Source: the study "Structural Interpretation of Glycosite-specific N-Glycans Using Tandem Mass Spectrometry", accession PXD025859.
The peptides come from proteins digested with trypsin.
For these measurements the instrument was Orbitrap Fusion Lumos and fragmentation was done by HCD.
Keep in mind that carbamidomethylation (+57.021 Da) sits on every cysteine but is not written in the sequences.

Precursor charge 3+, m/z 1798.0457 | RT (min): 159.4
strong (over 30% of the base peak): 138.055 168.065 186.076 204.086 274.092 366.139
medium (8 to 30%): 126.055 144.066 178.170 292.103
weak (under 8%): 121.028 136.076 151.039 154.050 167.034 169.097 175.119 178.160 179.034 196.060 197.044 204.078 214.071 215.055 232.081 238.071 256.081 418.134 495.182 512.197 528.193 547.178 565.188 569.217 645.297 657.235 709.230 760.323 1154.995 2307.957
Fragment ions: none
Suggested sequence: not identified